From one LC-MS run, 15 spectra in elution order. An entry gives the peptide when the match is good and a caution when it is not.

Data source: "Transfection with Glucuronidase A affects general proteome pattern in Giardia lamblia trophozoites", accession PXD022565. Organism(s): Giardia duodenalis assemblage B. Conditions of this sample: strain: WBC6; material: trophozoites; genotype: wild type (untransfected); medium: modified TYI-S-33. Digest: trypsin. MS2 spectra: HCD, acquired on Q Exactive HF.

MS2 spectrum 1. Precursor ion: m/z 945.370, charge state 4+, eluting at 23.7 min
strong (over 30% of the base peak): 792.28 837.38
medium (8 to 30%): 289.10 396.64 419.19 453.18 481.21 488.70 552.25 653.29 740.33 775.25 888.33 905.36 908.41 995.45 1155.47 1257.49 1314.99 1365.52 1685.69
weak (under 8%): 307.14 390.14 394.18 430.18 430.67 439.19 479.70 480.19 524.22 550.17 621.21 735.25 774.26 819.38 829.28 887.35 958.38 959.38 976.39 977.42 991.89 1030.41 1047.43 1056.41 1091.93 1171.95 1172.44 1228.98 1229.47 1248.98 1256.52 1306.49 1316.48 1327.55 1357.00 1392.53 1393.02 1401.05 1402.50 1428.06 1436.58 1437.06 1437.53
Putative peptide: C(+57.02)QTC(+57.02)ANGLAATDGNC(+57.02)AEC(+57.02)HPTC(+57.02)ATC(+57.02)SAPSTASSC(+57.02)K picked at isotope +2, 98%
PTMs: carbamidomethylation on C1, carbamidomethylation on C4, carbamidomethylation on C15, carbamidomethylation on C18, carbamidomethylation on C22, carbamidomethylation on C25 and carbamidomethylation on C34
Peak labels:
mz,ion
837.38,y8
792.28,b7
419.19,y8(2+)
1257.49,y23(2+)
995.45,y10
908.41,y9
1685.69,y16
775.25,b7-NH3
481.21,y4
289.10,b2
653.29,y6
1314.99,y24(2+)
1365.52,y25(2+)
1155.47,y11
888.33,b8-NH3
740.33,y7
552.25,y5
905.36,b8
959.38,b9-NH3
390.14,b3
976.39,b9
774.26,b7-H2O
1256.52,y12
1091.93,y20(2+)
394.18,y3
1171.95,y21(2+)
621.21,b5
1047.43,b10
307.14,y2
887.35,b8-H2O
1392.53,y26-NH3(2+)
735.25,b6
1030.41,b10-NH3
1357.00,y25-NH3(2+)
550.17,b4
958.38,b9-H2O
991.89,y18(2+)
1306.49,y24-NH3(2+)
1056.41,y19(2+)
1327.55,y13
1248.98,y23-NH3(2+)

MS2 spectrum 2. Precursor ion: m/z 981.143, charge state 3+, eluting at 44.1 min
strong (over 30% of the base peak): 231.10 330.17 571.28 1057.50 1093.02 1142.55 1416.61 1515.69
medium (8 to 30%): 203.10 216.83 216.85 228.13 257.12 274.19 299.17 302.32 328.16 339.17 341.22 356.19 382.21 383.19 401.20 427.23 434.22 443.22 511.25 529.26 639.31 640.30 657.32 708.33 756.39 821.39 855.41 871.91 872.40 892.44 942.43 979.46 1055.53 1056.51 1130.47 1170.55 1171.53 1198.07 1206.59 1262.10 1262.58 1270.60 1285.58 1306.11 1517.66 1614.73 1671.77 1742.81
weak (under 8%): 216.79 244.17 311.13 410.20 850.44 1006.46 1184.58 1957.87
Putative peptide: TEVAQQVAGVSQAGVVMDDLSFHHC(+57.02)VR picked at isotope +1, 99%
PTMs: carbamidomethylation on C25; Source protein: Clathrin associated adaptor complex/ mu2 subunit/ C-terminal domain protein (QR46_2108, A0A132NUX3)
Peak labels:
mz,ion
231.10,b2
1093.02,y20(2+)
330.17,b3
1515.69,y12
1057.50,y19(2+)
1416.61,y11
571.28,y4
1142.55,y21(2+)
1671.77,y14
979.46,y17(2+)
203.10,a2
942.43,y7
328.16,internal-AQQ
708.33,y5
1170.55,y9
401.20,b4
1055.53,y8
434.22,y3
657.32,b6
1285.58,y10
1198.07,y22-NH3(2+)
756.39,b7
299.17,internal-VAQ
257.12,internal-QQ
1206.59,y22(2+)
427.23,internal-VAQQ
529.26,b5
228.13,internal-QV
855.41,y6
872.40,y15(2+) 13C
639.31,b6-H2O
1742.81,y15
640.30,b6-NH3
871.91,y15(2+)
1262.10,y23-NH3(2+)
383.19,b4-H2O
1306.11,y24(2+)
1270.60,y23(2+)
1614.73,y13
511.25,b5-H2O
274.19,y2
1957.87,y17

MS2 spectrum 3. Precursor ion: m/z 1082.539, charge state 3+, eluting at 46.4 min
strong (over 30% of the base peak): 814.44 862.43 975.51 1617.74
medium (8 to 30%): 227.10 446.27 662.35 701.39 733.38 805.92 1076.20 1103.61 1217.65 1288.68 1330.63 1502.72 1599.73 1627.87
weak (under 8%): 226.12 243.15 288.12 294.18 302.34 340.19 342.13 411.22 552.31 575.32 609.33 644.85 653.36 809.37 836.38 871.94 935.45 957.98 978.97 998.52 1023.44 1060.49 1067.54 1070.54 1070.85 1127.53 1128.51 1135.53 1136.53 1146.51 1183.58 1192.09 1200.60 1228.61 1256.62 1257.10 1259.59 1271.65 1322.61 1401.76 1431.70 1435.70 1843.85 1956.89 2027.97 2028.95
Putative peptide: EMETEGLRAELATADPELANKLEASEATVR picked at isotope +1, 99%
PTMs: none
Peak labels:
mz,ion
814.44,y15(2+)
1617.74,b15
975.51,y9
862.43,y8
1217.65,y11
1288.68,y12
1076.20,precursor-H2O(3+)
733.38,y7
227.10,internal-PE
1627.87,y15
1103.61,y10
701.39,y13(2+)
662.35,y6
1599.73,b15-H2O
1330.63,b12
805.92,y15-NH3(2+)
1502.72,b14
446.27,y4
340.19,internal-PEL
1192.09,b22(2+)
1843.85,b17
1259.59,b11
1146.51,b10
609.33,y11(2+)
552.31,y10(2+)
1256.62,b23(2+)
644.85,y12(2+)
1183.58,b22-NH3(2+)
1401.76,y13
871.94,y16(2+)
653.36,internal-PELANK
2027.97,b19
411.22,internal-PELA
1435.70,b27(2+)
243.15,internal-NK
978.97,b18(2+)
288.12,internal-TEG
342.13,internal-DPE
809.37,b15(2+)
575.32,y5
1271.65,y12-NH3
957.98,y18(2+)
1128.51,b10-H2O

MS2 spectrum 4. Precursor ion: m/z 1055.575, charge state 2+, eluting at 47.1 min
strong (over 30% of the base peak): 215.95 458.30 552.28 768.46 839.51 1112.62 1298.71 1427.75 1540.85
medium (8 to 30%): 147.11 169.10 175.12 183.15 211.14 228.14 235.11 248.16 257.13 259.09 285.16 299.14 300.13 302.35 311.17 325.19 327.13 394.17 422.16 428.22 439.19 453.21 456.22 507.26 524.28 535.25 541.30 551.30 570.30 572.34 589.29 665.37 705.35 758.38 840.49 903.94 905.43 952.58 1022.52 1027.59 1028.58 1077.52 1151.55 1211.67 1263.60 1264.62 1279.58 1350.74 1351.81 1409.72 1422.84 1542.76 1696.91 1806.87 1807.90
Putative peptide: INGQGVIESVC(+57.02)IAPVNPLTK picked at isotope +1, 99%
PTMs: carbamidomethylation on C11
Peak labels:
mz,ion
768.46,y7
458.30,y4
839.51,y8
1112.62,y10
1540.85,y14
1427.75,y13
1298.71,y12
552.28,b6-NH3
572.34,y5
311.17,internal-PVN
228.14,b2
952.58,y9
183.15,internal-PL-CO
211.14,internal-PL
1211.67,y11
1696.91,y16
248.16,y2
300.13,internal-NGQ
285.16,b3
147.11,y1
169.10,internal-AP
453.21,b5-NH3
325.19,internal-NPL
1409.72,y13-H2O
665.37,b7-NH3
551.30,b6-H2O

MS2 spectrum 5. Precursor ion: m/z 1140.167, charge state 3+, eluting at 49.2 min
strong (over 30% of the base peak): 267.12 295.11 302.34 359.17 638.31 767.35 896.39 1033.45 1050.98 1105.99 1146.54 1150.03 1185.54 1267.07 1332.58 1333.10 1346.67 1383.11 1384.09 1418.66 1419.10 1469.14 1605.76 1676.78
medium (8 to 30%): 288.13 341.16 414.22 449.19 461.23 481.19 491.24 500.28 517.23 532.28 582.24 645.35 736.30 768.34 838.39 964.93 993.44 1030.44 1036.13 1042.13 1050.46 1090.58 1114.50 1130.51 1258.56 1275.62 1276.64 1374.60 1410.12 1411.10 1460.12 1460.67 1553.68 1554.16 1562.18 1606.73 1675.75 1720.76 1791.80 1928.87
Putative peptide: YMWTATMYAAQNGHADC(+57.02)VSLLHEEFGMQR picked at isotope +1, 99%
PTMs: carbamidomethylation on C17
Peak labels:
mz,ion
267.12,a2
1267.07,y22(2+)
1383.11,y24(2+)
1185.54,y21(2+)
1033.45,y8
1332.58,y23(2+)
1469.14,y26(2+)
1418.66,y25(2+)
896.39,y7
295.11,b2
1150.03,y20(2+)
1346.67,y11
359.17,internal-WTA
1146.54,y9
767.35,y6
1105.99,y19-NH3(2+)
1605.76,y13
638.31,y5
288.13,internal-WT
1460.67,y26-NH3(2+)
582.24,b4
1410.12,y25-NH3(2+)
1114.50,y19(2+)
1562.18,y27(2+)
481.19,b3
1050.46,y18(2+)
1791.80,y15
1720.76,y14
491.24,y4
1553.68,y27-NH3(2+)
1258.56,y22-NH3(2+)
736.30,b6-H2O
341.16,internal-WTA-H2O
1928.87,y16
993.44,y17(2+)
964.93,y16(2+)
517.23,y8(2+)
1374.60,y24-NH3(2+)

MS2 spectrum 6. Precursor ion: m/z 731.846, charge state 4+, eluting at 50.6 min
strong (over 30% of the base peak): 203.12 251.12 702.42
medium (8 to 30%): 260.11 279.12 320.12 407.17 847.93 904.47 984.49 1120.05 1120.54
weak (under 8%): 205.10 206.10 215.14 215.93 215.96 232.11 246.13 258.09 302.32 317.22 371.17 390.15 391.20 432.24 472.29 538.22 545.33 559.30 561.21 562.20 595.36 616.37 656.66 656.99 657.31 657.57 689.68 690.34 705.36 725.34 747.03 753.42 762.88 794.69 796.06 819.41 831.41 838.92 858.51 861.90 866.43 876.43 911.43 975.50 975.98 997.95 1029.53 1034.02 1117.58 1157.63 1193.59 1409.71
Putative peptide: FMQMFGDVC(+57.02)LGIDHDKFEHALDAVK picked at isotope +1, 99%
PTMs: carbamidomethylation on C9
Peak labels:
mz,ion
251.12,a2
847.93,y15(2+)
407.17,b3
984.49,y17(2+)
260.11,internal-MQ
279.12,b2
320.12,internal-FGD
1120.05,y20(2+)
904.47,y16(2+)
1193.59,y21(2+)
762.88,y13(2+)
796.06,y21(3+)
317.22,y3
1034.02,y18(2+)
705.36,y12(2+)
747.03,y20(3+)
391.20,internal-DKF
616.37,y6
390.15,b3-NH3
538.22,b4
975.98,y17-NH3(2+)
232.11,internal-MQ-CO
753.42,y7
656.99,y17(3+) 13C
819.41,y14(2+)
689.68,y18(3+)
432.24,y4
1029.53,y9
1157.63,y10
1409.71,y12
838.92,y15-H2O(2+)
975.50,y17-H2O(2+)
205.10,internal-FG
545.33,y5
656.66,y17(3+)

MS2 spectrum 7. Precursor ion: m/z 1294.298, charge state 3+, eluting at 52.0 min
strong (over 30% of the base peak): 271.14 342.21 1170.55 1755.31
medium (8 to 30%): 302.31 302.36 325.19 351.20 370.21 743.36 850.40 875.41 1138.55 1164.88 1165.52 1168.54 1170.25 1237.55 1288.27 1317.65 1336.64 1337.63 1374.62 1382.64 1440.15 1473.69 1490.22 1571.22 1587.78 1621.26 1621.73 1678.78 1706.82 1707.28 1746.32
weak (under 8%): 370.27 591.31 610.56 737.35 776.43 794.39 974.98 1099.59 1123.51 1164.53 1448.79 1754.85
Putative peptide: VGNVPGITYVDEN(+0.98)GKLC(+57.02)NPTYLHVNC(+57.02)IMQSLESR picked at isotope +2, 75%; VGNVPGITYVDENGKLC(+57.02)N(+0.98)PTYLHVNC(+57.02)IMQSLESR picked at isotope +2, 15%
Peak labels, taking the likeliest candidate:
mz,ion
271.14,b3
1755.31,y30(2+)
342.21,a4
370.21,b4
1621.73,y27(2+)
1382.64,y23(2+)
1237.55,y10
1336.64,y11
1473.69,y12
1571.22,y26(2+)
1706.82,y29(2+)
1746.32,y30-H2O(2+)
850.40,y7
1138.55,b21-NH3(2+)
1440.15,y24(2+)
875.41,y14(2+)
1123.51,y9
737.35,y12(2+)
591.31,y5

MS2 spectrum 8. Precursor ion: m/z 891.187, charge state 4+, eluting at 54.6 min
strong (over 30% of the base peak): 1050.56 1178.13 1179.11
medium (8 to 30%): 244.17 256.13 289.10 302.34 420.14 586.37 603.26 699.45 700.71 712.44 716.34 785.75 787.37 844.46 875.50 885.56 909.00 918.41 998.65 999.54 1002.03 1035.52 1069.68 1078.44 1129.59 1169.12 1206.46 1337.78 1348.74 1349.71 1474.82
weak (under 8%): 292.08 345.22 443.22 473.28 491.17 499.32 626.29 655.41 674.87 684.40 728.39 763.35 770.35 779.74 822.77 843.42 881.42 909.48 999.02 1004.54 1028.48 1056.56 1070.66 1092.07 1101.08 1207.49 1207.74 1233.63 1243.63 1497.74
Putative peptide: ANKEC(+57.02)IAMC(+57.02)Q(+0.98)PGTPWENVHMHALSVILQGLR, 60%; ANKEC(+57.02)IAMC(+57.02)QPGTPWENVHMHALSVILQGLR picked at isotope +1, 30%
Peak labels, taking the likeliest candidate:
mz,ion
1050.56,y18(2+)
1178.13,y21(2+)
918.41,b8
716.34,b6
885.56,y8
700.71,y18(3+)
1069.68,y10
1474.82,y13
586.37,y5
1169.12,y21-H2O(2+)
787.37,b7
998.65,y9
1129.59,y20(2+)
256.13,internal-PGT
1337.78,y12
785.75,y21(3+)
909.00,y16(2+)
699.45,y6
603.26,b5
844.46,y15(2+)
1078.44,b9
1002.03,y17(2+)
292.08,internal-MC(+57.02)
1233.63,y22-H2O(2+)
473.28,y4
1207.49,b10
626.29,internal-PWENV
1101.08,y19(2+)
770.35,b7-NH3
1092.07,y19-H2O(2+)
443.22,b4
345.22,y3

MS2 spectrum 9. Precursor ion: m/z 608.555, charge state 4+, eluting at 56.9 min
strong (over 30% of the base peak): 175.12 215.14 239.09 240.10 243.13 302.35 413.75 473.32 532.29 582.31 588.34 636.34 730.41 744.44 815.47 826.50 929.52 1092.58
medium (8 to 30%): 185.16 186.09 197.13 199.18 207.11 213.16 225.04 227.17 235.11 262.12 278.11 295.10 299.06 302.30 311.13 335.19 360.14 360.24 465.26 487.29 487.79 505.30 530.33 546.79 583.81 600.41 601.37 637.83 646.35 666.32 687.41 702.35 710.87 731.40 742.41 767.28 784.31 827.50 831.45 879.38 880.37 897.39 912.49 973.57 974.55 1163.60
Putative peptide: FNYTEELLEQAYNAGVDLGKR picked at isotope +1, 99%
PTMs: none
Peak labels:
mz,ion
744.44,y7
175.12,y1
815.47,y8
588.34,y5
929.52,y9
473.32,y4
1092.58,y10
582.31,y11(2+)
262.12,b2
637.83,y12-NH3(2+)
897.39,b7
646.35,y12(2+)
465.26,y9(2+)
546.79,y10(2+)
784.31,b6
702.35,y13-NH3(2+)
880.37,b7-NH3
710.87,y13(2+)
360.24,y3
1163.60,y11
687.41,y6
912.49,y9-NH3
360.14,internal-TEE
767.28,b6-NH3
879.38,b7-H2O

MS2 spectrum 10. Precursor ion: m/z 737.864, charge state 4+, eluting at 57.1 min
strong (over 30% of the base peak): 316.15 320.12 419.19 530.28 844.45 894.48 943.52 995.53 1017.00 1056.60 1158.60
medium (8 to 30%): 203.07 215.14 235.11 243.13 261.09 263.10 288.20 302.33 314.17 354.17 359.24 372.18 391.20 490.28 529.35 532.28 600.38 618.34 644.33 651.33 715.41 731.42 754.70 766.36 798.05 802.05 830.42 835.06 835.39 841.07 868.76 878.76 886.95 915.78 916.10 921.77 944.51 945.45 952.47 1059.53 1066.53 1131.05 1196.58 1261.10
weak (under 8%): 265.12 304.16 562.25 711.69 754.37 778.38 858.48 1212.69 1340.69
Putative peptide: IAELEMEVEMLKEDLDLREEEVER picked at isotope +1, 99%
PTMs: none; Source protein: Chromosome segregation protein SMC/ coiled-coil protein (QR46_4594, A0A132NMY2)
Peak labels:
mz,ion
530.28,y8(2+)
1017.00,y16(2+)
798.05,y19(3+)
1066.53,y17(2+)
314.17,b3
1131.05,y18(2+)
952.47,y15(2+)
878.76,y21(3+)
841.07,y20(3+)
532.28,y4
945.45,y23(3+)
886.95,y14(2+)
921.77,y22(3+)
830.42,y13(2+)
1196.58,y19(2+)
644.33,y10(2+)
766.36,y12(2+)
1261.10,y20(2+)
372.18,internal-ELE
1059.53,y8
354.17,internal-ELE-H2O
304.16,y2
754.37,y18(3+)

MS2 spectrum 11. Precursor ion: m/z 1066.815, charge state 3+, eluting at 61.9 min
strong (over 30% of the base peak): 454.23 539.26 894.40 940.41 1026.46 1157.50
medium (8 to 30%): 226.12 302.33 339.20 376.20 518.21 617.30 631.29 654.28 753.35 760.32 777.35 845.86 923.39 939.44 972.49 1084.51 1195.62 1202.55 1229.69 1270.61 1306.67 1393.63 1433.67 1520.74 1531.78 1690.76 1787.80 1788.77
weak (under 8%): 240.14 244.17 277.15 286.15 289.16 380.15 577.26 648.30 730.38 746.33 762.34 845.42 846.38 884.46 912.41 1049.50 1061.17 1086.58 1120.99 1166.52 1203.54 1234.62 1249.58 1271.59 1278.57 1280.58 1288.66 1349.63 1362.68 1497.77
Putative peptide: YGINEAEYP(+15.99)QIDPPC(+57.02)YIMSWVDYSNR picked at isotope +2, 90%
PTMs: oxidation on P9 and carbamidomethylation on C15; Source protein: Serine/threonine-protein kinase PLK (QR46_0134, A0A132P0G7)
Peak labels:
mz,ion
894.40,y14(2+)
1157.50,y9
940.41,b8
539.26,y4
1026.46,y8
454.23,internal-QIDP
654.28,y5
753.35,y6
939.44,y7
1270.61,y10
1787.80,y14
631.29,internal-PPC(+57.02)YI
376.20,y3
1433.67,y11
923.39,b8-NH3
777.35,b7
518.21,internal-PPC(+57.02)Y
760.32,b7-NH3
1690.76,y13
845.86,y13(2+)
577.26,b5
912.41,a8
648.30,b6
286.15,internal-WV
277.15,internal-YI
289.16,y2

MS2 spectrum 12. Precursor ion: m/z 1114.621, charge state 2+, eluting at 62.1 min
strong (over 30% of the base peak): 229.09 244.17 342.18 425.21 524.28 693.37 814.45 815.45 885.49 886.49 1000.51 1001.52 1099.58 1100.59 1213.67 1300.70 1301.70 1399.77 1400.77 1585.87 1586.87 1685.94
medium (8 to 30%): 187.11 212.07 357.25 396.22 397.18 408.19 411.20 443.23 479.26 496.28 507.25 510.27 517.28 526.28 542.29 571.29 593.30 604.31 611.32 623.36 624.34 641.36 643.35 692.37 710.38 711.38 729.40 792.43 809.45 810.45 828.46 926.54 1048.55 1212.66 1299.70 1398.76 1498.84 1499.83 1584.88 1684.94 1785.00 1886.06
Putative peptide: NNITVVSVVSLVDAPISC(+57.02)LPK picked at isotope +3, 99%
PTMs: carbamidomethylation on C18
Peak labels:
mz,ion
229.09,b2
524.28,b5-H2O
1400.77,y13 13C2
1399.77,y13 13C
342.18,b3
1301.70,y12 13C2
425.21,b4-H2O
1300.70,y12 13C
815.45,y7 13C
886.49,y8 13C
814.45,y7
1100.59,y10 13C
885.49,y8
1001.52,y9 13C
244.17,y2
1000.51,y9
1213.67,y11 13C
1099.58,y10
443.23,b4
810.45,b8-H2O 13C
624.34,b6-NH3
1299.70,y12
604.31,y5
641.36,b6
1398.76,y13
809.45,b8-H2O
711.38,b7-H2O 13C
710.38,b7-H2O
542.29,b5
571.29,internal-PISC(+57.02)L
623.36,b6-H2O
517.28,y4
1212.66,y11
212.07,b2-NH3
926.54,b9
187.11,internal-VS
357.25,y3

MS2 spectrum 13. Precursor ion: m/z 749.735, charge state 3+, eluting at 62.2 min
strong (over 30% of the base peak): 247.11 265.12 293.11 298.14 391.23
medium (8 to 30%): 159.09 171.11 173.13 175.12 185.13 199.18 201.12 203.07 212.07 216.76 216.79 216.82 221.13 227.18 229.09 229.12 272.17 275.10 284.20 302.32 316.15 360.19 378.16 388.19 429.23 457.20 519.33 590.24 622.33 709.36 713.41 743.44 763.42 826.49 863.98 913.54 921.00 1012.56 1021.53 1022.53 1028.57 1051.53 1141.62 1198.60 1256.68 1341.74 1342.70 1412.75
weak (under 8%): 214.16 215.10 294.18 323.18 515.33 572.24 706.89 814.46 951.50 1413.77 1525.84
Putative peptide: EYIDSILASIEWLGHKPFK picked at isotope +1, 99%
PTMs: none
Peak labels:
mz,ion
265.12,a2
391.23,y3
293.11,b2
298.14,internal-IDS-H2O
1341.74,y11
1141.62,y9
713.41,y6
316.15,internal-IDS
229.12,internal-ID
201.12,internal-SI
171.11,internal-LG
826.49,y7
1012.56,y8
1412.75,y12
173.13,internal-SI-CO
921.00,y16(2+)
388.19,b3-H2O
763.42,y13(2+)
275.10,b2-H2O
199.18,internal-IL-CO
429.23,internal-IDSI
227.18,internal-IL
185.13,internal-LA
590.24,b5-H2O
519.33,y4
203.07,internal-DS
159.09,imm. W
1525.84,y13
294.18,y2
323.18,internal-GHK
706.89,y12(2+)

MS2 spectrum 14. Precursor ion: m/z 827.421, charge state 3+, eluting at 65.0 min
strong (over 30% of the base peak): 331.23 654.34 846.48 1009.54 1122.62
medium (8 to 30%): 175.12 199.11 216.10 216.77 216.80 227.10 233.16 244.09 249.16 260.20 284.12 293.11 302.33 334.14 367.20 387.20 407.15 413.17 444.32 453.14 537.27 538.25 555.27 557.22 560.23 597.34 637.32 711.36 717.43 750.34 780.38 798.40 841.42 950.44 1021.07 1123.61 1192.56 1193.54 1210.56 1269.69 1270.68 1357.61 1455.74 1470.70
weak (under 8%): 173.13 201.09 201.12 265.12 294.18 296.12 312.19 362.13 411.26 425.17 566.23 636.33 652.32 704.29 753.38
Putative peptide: QDPTLVGSPEGEFIYEC(+57.02)LLALK picked at isotope +1, 99%
PTMs: carbamidomethylation on C17
Peak labels:
mz,ion
1009.54,y8
654.34,b6
331.23,y3
846.48,y7
1122.62,y9
798.40,b8
717.43,y6
260.20,y2
555.27,b5
1210.56,b12
413.17,internal-PEGE
227.10,internal-PE
444.32,y4
216.10,a2
1269.69,y10
244.09,b2
780.38,b8-H2O
841.42,y14(2+)
199.11,internal-PT
1357.61,b13
284.12,internal-PEG
1455.74,y12
293.11,internal-YE
1193.54,b12-NH3
537.27,b5-H2O
560.23,internal-PEGEF
711.36,b7
637.32,b6-NH3
1470.70,b14
453.14,internal-YEC(+57.02)
538.25,b5-NH3
334.14,internal-GEF
411.26,internal-PTLV
566.23,internal-IYEC(+57.02)
312.19,internal-PTL
265.12,internal-YE-CO
294.18,internal-PTL-H2O
425.17,b4-NH3
636.33,b6-H2O

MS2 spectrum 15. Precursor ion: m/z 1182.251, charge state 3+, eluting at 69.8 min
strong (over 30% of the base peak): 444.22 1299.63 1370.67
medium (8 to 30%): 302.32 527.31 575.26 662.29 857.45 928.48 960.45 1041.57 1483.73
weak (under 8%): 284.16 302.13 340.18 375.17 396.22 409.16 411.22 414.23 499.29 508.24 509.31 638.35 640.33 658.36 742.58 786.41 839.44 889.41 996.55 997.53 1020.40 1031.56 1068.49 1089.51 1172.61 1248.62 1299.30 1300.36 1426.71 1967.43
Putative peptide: AGLTALMQAALMNC(+57.02)AETAELLAPLEANISMPDGR picked at isotope +1, 95%
PTMs: carbamidomethylation on C14
Peak labels:
mz,ion
1299.63,y12
1370.67,y13
444.22,y4
662.29,y6
928.48,b10
1483.73,y14
575.26,y5
1041.57,b11
857.45,b9
960.45,y9
527.31,b6
658.36,b7
1172.61,b12
889.41,y8
302.13,internal-AET
1089.51,y10
638.35,internal-PLEANI
411.22,internal-APLE
839.44,b9-H2O
786.41,b8
340.18,internal-PLE
414.23,b5
509.31,b6-H2O
396.22,b5-H2O